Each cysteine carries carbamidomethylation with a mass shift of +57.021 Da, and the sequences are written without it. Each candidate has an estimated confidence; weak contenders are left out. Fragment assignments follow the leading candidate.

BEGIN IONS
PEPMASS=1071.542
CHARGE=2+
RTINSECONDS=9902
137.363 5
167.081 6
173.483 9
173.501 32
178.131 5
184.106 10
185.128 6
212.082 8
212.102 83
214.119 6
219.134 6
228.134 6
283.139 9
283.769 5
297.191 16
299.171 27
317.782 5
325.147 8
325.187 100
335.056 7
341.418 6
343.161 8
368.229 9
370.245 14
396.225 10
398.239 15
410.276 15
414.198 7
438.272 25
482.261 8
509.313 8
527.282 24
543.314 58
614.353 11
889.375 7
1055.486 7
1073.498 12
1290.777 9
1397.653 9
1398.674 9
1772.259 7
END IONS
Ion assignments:
m/z 185.128: b2
m/z 219.134: y2
m/z 283.139: int. APN
m/z 299.171: b3
m/z 325.187: int. PNI
m/z 343.161: int. NVE
m/z 370.245: a4
m/z 396.225: int. LAPN
m/z 398.239: b4
m/z 438.272: int. PNIL
m/z 527.282: b5
m/z 543.314: y5
m/z 614.353: y6
Plausible peptides:
- ALNVEPDGTGLTCSLAPNILS 90%
Modified residues: only the fixed ones
Calculated mass: 2141.0674 Da
Bonds covered: 7 of 20
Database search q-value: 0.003
From protein: Peroxiredoxin-5, mitochondrial (Prdx5, P99029)
Peptide ends: one end was not made by the enzyme
Order not fixed by the main ion series: A1-L2, P6-L15, P17-I19, L20-S21

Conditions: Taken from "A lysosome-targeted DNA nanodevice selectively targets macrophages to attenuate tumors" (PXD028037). The biological source of the sample is Mus musculus. Proteolysis: trypsin. Peptides were fragmented with HCD and the spectra were recorded on Orbitrap Fusion Lumos.